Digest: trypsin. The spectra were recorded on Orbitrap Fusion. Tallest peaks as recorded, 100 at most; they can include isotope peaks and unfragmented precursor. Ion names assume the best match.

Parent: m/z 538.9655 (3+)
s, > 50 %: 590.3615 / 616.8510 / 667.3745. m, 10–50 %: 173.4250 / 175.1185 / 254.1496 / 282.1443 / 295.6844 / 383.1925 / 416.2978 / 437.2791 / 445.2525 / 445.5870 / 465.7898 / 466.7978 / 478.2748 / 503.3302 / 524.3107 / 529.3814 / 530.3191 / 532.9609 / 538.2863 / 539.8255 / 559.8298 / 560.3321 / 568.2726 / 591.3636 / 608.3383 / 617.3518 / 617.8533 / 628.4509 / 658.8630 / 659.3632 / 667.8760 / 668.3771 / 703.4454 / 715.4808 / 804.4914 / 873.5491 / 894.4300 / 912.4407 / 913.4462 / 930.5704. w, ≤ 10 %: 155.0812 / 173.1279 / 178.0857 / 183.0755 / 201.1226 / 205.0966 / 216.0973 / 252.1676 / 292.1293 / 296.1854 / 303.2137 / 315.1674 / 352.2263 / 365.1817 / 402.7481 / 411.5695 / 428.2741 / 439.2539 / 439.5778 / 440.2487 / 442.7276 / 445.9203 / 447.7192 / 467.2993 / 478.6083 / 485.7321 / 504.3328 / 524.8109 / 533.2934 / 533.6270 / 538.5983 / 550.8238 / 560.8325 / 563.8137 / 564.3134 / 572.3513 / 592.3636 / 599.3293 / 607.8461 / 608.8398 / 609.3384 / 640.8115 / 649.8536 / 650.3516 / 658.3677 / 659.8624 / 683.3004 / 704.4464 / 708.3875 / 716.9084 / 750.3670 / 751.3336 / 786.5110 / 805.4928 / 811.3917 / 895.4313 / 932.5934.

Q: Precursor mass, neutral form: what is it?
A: Neutral mass: 1613.875 Da; formula: (m/z − 1.00728) × 3.

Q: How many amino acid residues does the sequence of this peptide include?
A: Length: 15 residues.

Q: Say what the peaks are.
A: y1 +R (175.1185); y2 +K (303.2137); y3 +I (416.2978); y4 +S (503.3302); y4++ (252.1676); y5 +S (590.3615); y5++ (295.6844); y6 +I (703.4454); y6++ (352.2263); y7 +T (804.4914); y7++ (402.7481); y8 +K (932.5934); y8++ (466.7978); y9++ +D (524.3107); y10++ +A (559.8298); y11++ +N (616.8510); y12++ +T (667.3745); y12+++ (445.2525); y13++ +V (716.9084); y13+++ (478.2748); b2 +[Gln->pyro-Glu]-QA (183.0755); b3 +V (282.1443); b4 +T (383.1925); b6 +NA (568.2726); b7 +D (683.3004); b8 +K (811.3917); b9 +T (912.4407); y5-H2O (572.3513); y10-H2O++ (550.8238); y11-H2O++ (607.8461); y11-NH3++ (608.3383); y12-H2O++ (658.3677); y12-NH3++ (658.8630); b4-H2O (365.1817); b9-H2O (894.4300); b9-H2O++ (447.7192); a2 (155.0812); a3 (254.1496); parent-H2O+++ (532.9609); internal VT-CO (173.1279); internal VT (201.1226); internal TN (216.0973); internal VTN (315.1674); y5++ M+1 (296.1854); y12+++ M+1 (445.5870); y12+++ M+2 (445.9203); y8++ M+1 (467.2993); y13+++ M+1 (478.6083); y4 M+1 (504.3328); y9++ M+1 (524.8109); parent-H2O+++ M+1 (533.2934); parent-H2O+++ M+2 (533.6270); y10++ M+1 (560.3321); y10++ M+2 (560.8325); y5 M+1 (591.3636); y5 M+2 (592.3636); y11-NH3++ M+1 (608.8398); y11-NH3++ M+2 (609.3384); y11++ M+1 (617.3518); y11++ M+2 (617.8533); y12-NH3++ M+1 (659.3632); y12-NH3++ M+2 (659.8624); y12++ M+1 (667.8760); y12++ M+2 (668.3771); y6 M+1 (704.4464); y7 M+1 (805.4928); b9-H2O M+1 (895.4313); b9 M+1 (913.4462)

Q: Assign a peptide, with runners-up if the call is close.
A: [Gln->pyro-Glu]-QAVTNADKTISSIKR [secure]